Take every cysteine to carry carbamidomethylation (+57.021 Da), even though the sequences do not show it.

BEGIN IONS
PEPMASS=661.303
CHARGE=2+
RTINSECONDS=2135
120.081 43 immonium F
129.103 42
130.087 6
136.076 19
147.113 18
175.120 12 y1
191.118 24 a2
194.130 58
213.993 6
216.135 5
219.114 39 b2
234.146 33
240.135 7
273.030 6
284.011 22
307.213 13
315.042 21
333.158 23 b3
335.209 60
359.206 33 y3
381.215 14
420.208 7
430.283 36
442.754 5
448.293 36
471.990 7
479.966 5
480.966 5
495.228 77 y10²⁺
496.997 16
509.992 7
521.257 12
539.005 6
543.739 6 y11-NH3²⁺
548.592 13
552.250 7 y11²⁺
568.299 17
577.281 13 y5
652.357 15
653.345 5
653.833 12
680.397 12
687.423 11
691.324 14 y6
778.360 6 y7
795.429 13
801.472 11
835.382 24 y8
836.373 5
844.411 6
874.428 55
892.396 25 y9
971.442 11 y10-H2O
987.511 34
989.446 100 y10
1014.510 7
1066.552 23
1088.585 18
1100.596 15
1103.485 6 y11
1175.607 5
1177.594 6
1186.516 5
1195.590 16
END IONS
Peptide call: FANPGGSNSMPSR
Match confidence: almost certain
Calculated mass: 1320.5881 Da; Intensity explained: 37%; Cleavages seen: 9 of 12; Protein match: Protein Smaug homolog 1 (SAMD4A, Q9UPU9); Order not fixed by the main ion series: F1-A2, S9-M10, P11-S12

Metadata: Sample source (organism): Homo sapiens. How were the ions fragmented? By HCD.